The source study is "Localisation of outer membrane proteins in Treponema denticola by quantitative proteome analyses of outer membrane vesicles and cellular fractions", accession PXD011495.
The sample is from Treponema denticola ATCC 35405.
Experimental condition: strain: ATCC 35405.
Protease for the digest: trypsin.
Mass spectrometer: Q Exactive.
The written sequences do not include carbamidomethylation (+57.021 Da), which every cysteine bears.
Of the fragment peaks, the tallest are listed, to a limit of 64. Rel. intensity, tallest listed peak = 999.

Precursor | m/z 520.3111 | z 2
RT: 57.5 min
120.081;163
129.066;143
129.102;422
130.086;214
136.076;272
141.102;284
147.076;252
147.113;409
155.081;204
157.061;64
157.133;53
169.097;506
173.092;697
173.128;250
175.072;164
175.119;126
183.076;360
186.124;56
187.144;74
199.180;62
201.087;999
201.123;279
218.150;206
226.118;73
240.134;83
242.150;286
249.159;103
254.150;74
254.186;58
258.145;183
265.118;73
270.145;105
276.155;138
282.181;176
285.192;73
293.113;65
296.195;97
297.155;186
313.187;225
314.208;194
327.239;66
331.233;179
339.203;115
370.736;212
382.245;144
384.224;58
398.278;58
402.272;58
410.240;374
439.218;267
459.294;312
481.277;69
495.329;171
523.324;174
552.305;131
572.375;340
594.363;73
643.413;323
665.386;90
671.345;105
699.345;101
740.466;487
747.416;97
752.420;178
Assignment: EAVPAIGALAK
Match probability: 99%
Competing matches: nothing close
PTMs: none
Mass error: +0.3 ppm
Cleavages seen: 9 of 10
Source protein: Glycine reductase complex selenoprotein GrdB2 (grdB-2, Q73KU8)
Ion assignments:
int(GA): 129.066
y1-H2O: 129.102
y1-NH3: 130.086
int(PA-CO): 141.102
y1: 147.113
int(PA): 169.097
a2: 173.092
b2-H2O: 183.076
b2: 201.087
y2-NH3: 201.123
y2: 218.150
int(AIG): 242.150
int(PAI): 282.181
int(AIGA): 313.187
y3-NH3: 314.208
y3: 331.233
int(AVPA): 339.203
y8^2: 370.736
y4: 402.272
int(PAIGA): 410.240
y5: 459.294
int(PAIGAL): 523.324
y6: 572.375
y7: 643.413
y8: 740.466